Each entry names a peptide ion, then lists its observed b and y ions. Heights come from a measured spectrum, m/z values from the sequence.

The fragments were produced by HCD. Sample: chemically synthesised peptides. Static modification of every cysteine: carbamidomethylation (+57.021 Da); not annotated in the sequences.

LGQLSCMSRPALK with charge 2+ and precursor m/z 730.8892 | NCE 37
147.113[200] y1
171.113[140] b2
260.197[120] y2
299.171[609] b3
412.255[20] b4
428.287[180] y4
525.265[60] y9^2
581.807[60] y10^2
584.388[30] y5
671.420[190] y6
674.347[120] y12^2
802.460[180] y7
962.491[400] y8
1033.492[80] b9
1049.523[999] y9
1162.607[380] y10
1201.582[50] b11
1290.666[20] y11
1347.687[80] y12

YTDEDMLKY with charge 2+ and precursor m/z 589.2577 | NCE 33
182.081[220] y1
265.118[380] b2
310.176[999] y2
380.145[80] b3
423.260[250] y3
507.726[10] y8^2
509.188[30] b4
554.301[150] y4
624.215[90] b5
669.328[160] y5
755.255[50] b6
798.370[200] y6
868.339[20] b7
913.397[579] y7
996.434[50] b8
1014.445[470] y8

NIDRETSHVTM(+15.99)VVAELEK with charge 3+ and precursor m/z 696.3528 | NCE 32
147.113[565] y1
228.134[109] b2
276.155[174] y2
389.239[130] y3
477.225[999] b8^2
518.273[304] y9^2
526.760[434] b9^2
577.283[261] b10^2
589.319[304] y5
650.801[630] b11^2
700.335[456] b12^2
729.353[195] b6
749.870[304] b13^2
785.388[456] b14^2
787.456[239] y7
816.385[565] b7
849.909[304] b15^2
906.451[195] b16^2
930.462[130] y16^2
934.491[304] y8
953.444[521] b8
1035.539[565] y9
1052.512[239] b9
1134.608[109] y10

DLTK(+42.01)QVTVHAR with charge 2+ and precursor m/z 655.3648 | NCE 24
175.119[80] y1
229.118[230] b2
246.156[190] y2
330.166[80] b3
383.215[529] y3
490.785[350] y8^2
541.309[999] y9^2
583.331[719] y5
597.851[170] y10^2
628.330[150] b5
682.399[679] y6
727.398[190] b6
810.458[879] y7
828.446[50] b7
980.564[370] y8
1064.573[160] b9
1081.611[170] y9
1135.611[60] b10